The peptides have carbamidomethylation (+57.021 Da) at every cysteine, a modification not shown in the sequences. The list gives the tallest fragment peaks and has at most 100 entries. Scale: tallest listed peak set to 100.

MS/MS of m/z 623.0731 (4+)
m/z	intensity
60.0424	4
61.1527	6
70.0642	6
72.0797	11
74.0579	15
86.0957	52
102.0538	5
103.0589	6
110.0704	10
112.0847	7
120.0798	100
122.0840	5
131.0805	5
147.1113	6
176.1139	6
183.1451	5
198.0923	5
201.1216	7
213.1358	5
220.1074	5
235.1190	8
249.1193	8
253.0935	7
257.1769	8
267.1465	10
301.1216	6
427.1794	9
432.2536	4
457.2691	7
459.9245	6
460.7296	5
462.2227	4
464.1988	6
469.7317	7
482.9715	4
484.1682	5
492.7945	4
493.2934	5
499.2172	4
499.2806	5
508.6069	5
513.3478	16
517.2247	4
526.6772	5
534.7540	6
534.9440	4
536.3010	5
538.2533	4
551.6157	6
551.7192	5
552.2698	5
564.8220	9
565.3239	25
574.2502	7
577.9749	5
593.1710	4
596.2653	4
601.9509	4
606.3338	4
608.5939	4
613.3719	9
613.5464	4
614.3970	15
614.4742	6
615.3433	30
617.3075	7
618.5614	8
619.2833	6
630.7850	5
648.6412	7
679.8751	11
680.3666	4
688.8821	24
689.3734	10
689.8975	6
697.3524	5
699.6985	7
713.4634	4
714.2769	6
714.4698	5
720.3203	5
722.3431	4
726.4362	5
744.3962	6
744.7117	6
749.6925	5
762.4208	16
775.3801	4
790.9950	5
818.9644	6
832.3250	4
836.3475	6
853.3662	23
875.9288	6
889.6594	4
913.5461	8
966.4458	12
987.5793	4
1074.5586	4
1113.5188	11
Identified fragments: 70.0642 [imm. P]; 72.0797 [imm. V]; 86.0957 [imm. L/I]; 102.0538 [imm. E]; 110.0704 [imm. H]; 112.0847 [imm. R-NH3]; 120.0798 [imm. F]; 147.1113 [y1]; 201.1216 [int VT]; 257.1769 [y4^2]; 427.1794 [b8^2]; 457.2691 [y8^2]; 492.7945 [y9^2]; 493.2934 [y9^2 M+1]; 508.6069 [y14^3]; 513.3478 [y4]; 536.3010 [y10^2]; 538.2533 [b5]; 564.8220 [y11^2]; 606.3338 [y12-H2O^2]; 614.3970 [y5]; 615.3433 [y12^2]; 618.5614 [precursor-H2O^4]; 679.8751 [y13-H2O^2]; 680.3666 [y13-NH3^2]; 688.8821 [y13^2]; 713.4634 [y6]; 762.4208 [y14^2]; 818.9644 [y15^2]; 853.3662 [b8]; 913.5461 [y8]; 966.4458 [b9]; 1113.5188 [b10]
Peptide matches:
* GELHTADELFFTGSAAEVTPIRK, firm
Elemental formula: C111H173N29O36 | Monoisotopic mass: 2488.2598 Da | Mass error: +1.4 ppm | Matched intensity: 53% | Bonds covered: 13 of 22 | Protein: Branched-chain-amino-acid aminotransferase (ilvE2, I3R1E3) | Position in protein: 247-269 | Organism: Haloferax mediterranei | Neutral mass: 2488.263 Da | Order not shown by the fragments: G1-T5, A6-E8, A16-E17, P20-R22

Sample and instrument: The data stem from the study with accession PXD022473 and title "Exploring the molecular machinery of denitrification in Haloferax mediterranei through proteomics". The analysed material came from Haloferax mediterranei ATCC 33500. Sample details: strain: R-4 (ATCC 33500); material: membrane fraction (detergent micelles); genotype: wild type; treatment: anaerobic with 50 mM nitrate (denitrifying); time: 6 days anaerobic incubation; medium: 20% salt water with 0.5% yeast extract; extract: Triton X-100 solubilised membrane proteins; method: reversed-phase peptide LC, positive ESI QTOF, Auto MS/MS. Proteolytic enzyme: trypsin. The technique used to fragment the peptides was CID.